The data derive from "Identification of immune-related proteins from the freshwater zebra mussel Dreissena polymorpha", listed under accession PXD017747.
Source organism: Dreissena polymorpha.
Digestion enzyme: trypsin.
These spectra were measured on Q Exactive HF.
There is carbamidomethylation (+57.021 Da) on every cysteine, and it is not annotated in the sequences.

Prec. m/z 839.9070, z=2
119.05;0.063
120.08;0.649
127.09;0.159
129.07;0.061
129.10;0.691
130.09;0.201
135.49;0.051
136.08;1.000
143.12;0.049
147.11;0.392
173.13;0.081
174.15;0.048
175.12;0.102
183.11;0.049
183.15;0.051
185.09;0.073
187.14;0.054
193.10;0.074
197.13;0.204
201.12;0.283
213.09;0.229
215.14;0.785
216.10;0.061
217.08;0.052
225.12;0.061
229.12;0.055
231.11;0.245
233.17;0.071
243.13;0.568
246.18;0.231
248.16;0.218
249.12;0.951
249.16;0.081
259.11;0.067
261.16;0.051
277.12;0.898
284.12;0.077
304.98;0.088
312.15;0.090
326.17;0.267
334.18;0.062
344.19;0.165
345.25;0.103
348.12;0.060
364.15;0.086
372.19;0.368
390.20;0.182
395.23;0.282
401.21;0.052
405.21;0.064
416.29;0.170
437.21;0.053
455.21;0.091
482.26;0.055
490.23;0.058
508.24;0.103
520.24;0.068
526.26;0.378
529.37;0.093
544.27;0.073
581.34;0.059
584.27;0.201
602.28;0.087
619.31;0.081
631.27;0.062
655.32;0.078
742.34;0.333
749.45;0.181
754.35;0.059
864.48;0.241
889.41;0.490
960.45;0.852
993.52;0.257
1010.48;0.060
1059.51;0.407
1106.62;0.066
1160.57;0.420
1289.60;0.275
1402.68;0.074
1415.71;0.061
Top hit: EFLETVAFSEMFTK
Probability: 99%
Mods: none | Formula: C78H115N15O24S | Monoisotopic mass: 1677.7960 Da | Precursor error: +2.0 ppm | Intensity explained: 64% | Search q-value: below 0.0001 | Protein match: EF-hand domain-containing protein (DPMN_061345, A0A9D4HJ55) | Location: 132-145 | Precursor neutral mass: 1677.799 Da | Stretches of unproven order: E1-F2
Matched peaks:
- 120.08: imm. F
- 129.10: y(1)-18
- 130.09: y(1)-17
- 147.11: y(1)
- 173.13: int(TV-28)
- 183.11: int(TV-18)
- 201.12: int(TV)
- 215.14: int(LE-28)
- 217.08: int(SE)
- 225.12: int(LE-18)
- 233.17: int(FL-28)
- 243.13: int(LE)
- 248.16: y(2)
- 249.12: a(2)
- 259.11: b(2)-18
- 261.16: int(FL)
- 277.12: b(2)
- 348.12: int(SEM)
- 364.15: int(FSE)
- 372.19: b(3)-18
- 390.20: b(3)
- 395.23: y(3)
- 526.26: y(4)
- 602.28: b(5)-18
- 655.32: y(5)
- 742.34: y(6)
- 889.41: y(7)
- 960.45: y(8)
- 1059.51: y(9)
- 1160.57: y(10)
- 1289.60: y(11)
- 1402.68: y(12)